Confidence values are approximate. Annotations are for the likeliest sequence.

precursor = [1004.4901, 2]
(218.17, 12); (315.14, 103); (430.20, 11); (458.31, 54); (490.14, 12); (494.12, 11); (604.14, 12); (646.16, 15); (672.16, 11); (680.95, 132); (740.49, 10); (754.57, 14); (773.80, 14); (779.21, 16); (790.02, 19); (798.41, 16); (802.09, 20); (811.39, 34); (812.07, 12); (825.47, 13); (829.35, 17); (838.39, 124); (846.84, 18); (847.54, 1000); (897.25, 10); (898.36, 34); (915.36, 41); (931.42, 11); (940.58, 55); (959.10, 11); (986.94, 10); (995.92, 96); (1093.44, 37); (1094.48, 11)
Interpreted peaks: 315.14 -> y3 | 430.20 -> y4 | 1093.44 -> y10 | 915.36 -> b8 | 680.95 -> b12^2+ | 847.54 -> b15^2+ | 898.36 -> b8-17 | 838.39 -> y15^2+ or b15-18^2+ | 1094.48 -> y10 isotope
Call: FADRRPGDIATC[+57.0215]FADPAK, 0.99
Modifications: carbamidomethylation on C12; Intensity explained: 74%; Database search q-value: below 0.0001; From protein: UDP-glucose 4-epimerase (galE, P55180); Residues: 287-304; Species: Bacillus subtilis; Residues the ladder does not order: F1-D8, I9-C12, F13-A14, P16-K18

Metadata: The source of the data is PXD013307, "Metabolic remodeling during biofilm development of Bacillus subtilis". The biological source of the sample is Bacillus subtilis subsp. subtilis NCIB 3610 = ATCC 6051 = DSM 10. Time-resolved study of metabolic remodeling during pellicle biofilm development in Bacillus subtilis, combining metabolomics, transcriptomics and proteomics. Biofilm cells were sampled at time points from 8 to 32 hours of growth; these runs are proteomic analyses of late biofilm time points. The protease here was trypsin. MS2 fragmentation method: HCD. The fragment scans are low resolution (about ±0.5 m/z).